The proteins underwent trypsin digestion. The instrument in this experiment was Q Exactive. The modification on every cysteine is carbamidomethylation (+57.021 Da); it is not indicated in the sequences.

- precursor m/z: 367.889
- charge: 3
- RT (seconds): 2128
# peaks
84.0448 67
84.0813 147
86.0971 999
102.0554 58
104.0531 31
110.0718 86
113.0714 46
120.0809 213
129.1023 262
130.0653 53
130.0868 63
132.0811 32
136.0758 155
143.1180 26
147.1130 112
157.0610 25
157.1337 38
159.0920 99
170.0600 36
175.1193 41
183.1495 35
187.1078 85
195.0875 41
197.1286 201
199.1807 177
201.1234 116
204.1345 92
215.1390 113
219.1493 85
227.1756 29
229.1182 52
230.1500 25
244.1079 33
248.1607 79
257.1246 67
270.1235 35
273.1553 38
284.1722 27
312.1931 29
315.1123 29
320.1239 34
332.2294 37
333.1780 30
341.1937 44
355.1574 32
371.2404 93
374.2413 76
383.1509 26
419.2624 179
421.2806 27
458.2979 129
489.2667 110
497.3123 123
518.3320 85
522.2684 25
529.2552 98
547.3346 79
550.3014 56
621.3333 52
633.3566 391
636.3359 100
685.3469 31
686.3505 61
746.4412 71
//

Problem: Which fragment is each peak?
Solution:
84.0448 → imm. E-H2O
84.0813 → imm. K-NH3
86.0971 → imm. L/I
102.0554 → a1
129.1023 → y1-H2O
130.0868 → y1-NH3
147.1130 → y1
215.1390 → a2
273.1553 → int(SGK)
332.2294 → y3
419.2624 → y4
518.3320 → y5
633.3566 → y6
746.4412 → y7

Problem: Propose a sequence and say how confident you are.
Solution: EILIDVSGKK [98%]

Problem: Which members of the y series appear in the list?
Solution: y1, y3, y4, y5, y6 and y7.